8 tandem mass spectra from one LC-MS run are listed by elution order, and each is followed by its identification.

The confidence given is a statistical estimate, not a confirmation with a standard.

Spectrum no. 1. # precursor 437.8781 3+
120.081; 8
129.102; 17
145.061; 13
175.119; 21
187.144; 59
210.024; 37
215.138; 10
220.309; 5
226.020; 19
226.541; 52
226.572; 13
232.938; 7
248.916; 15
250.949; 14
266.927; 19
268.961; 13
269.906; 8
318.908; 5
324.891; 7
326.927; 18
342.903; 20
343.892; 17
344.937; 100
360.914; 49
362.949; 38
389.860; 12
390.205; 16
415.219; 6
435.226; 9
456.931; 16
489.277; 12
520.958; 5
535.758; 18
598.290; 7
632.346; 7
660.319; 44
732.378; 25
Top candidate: GSPNSHGWVNTR, 0.90
What each peak is:
145.061	b2+
175.119	y1+
389.860	y10+++
390.205	y3+
435.226	y7++
489.277	y4+
535.758	y9++
732.378	y6+

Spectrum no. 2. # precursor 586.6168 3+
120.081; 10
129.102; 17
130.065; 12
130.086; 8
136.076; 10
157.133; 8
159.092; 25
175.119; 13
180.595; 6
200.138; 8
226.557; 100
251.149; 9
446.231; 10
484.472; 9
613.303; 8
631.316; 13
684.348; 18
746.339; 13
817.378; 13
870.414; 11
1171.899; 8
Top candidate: HLQYAAWAADGQGVDR, 0.99
What each peak is:
136.076	imm(Y)
159.092	imm(W)
175.119	y1+
251.149	b2+
446.231	y4+
613.303	b5+
631.316	y6+
684.348	b6+
746.339	y7+
817.378	y8+
870.414	b7+

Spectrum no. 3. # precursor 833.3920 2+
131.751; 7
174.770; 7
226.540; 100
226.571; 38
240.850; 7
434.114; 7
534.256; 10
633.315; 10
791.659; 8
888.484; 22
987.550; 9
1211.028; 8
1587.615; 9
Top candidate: DSSGC[+57.0215]TAVAALVTNDGK, 0.90
What each peak is:
534.256	y5+
633.315	y6+
888.484	y9+
987.550	y10+

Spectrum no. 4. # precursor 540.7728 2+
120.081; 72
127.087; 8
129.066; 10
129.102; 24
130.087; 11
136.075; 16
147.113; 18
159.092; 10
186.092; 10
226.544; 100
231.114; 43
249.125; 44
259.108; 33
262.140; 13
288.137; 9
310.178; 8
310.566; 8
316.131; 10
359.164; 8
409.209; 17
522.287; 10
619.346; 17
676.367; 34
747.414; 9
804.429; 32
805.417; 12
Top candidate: EFGAGPLFDK, 0.99
What each peak is:
120.081	imm(F)
129.066	internal GA
129.102	y1-H2O+
130.087	y1-NH3+
147.113	y1+
249.125	a2+
259.108	b2-H2O+
262.140	y2+
310.178	y5++
316.131	b3-H2O+
409.209	y3+
522.287	y4+
619.346	y5+
676.367	y6+
747.414	y7+
804.429	y8+

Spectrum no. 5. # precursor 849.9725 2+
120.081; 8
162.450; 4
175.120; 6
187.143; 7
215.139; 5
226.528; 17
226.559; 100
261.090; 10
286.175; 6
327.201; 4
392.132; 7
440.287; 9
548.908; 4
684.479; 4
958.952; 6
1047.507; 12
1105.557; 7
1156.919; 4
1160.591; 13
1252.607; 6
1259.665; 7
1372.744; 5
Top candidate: VGGLLVLGSANVDESLR, 0.90
What each peak is:
175.120	y1+
327.201	b4+
440.287	b5+
1047.507	y10+
1160.591	y11+
1259.665	y12+
1372.744	y13+

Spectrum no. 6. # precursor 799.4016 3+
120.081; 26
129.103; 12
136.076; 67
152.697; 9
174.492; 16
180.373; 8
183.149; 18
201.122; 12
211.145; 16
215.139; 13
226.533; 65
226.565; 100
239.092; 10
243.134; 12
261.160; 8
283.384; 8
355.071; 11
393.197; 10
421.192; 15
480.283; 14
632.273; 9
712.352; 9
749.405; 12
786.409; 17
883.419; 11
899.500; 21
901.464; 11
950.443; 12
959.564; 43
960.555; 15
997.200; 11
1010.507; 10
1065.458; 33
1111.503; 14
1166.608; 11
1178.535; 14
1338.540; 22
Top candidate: IEDFGVHANQYYPLEVQVFK, 0.90
What each peak is:
120.081	imm(F)
129.103	y1-H2O+
136.076	imm(Y)
215.139	a2+
243.134	b2+
261.160	y4++
480.283	y8++
749.405	y6+
959.564	y8+
1111.503	b10+

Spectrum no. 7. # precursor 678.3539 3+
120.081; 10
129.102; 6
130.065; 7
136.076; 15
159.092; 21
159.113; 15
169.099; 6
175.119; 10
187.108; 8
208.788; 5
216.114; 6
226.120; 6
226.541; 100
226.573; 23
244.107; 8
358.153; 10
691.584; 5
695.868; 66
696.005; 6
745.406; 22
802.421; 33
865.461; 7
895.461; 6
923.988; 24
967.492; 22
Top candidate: VSGWNVPYSIVEEELRR, 0.90
What each peak is:
136.076	imm(Y)
159.092	imm(W)
159.113	a2+
169.099	b2-H2O+
175.119	y1+
187.108	b2+
216.114	internal GW-CO
226.120	b3-H2O+
244.107	internal GW
358.153	internal GWN
695.868	y11++
745.406	y12++
802.421	y13++
895.461	y14++
923.988	y15++
967.492	y16++

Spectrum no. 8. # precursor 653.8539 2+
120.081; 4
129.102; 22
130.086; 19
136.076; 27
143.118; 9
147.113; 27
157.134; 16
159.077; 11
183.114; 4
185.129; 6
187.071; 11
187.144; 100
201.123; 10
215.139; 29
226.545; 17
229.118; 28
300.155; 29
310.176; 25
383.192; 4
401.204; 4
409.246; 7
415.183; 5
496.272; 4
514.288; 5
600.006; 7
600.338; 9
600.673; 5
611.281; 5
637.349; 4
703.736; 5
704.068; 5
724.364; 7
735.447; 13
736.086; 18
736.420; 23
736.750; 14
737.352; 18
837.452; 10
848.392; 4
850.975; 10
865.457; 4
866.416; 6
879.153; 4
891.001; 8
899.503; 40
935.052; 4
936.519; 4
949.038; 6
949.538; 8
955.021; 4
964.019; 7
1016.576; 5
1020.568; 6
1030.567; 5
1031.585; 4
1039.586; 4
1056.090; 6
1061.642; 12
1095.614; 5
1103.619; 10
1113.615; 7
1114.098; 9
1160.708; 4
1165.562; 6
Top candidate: GLAEVLLSYGER, 0.90
What each peak is:
136.076	imm(Y)
143.118	a2+
611.281	y5+
724.364	y6+
837.452	y7+
936.519	y8+

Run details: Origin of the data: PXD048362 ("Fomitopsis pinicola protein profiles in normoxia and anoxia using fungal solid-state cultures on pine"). Sample organism: Fomitopsis pinicola. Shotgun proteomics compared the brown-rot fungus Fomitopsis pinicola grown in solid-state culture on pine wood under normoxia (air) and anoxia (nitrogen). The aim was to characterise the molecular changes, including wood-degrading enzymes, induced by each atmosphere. Digested with trypsin. The measurements were made on Orbitrap Exploris 480.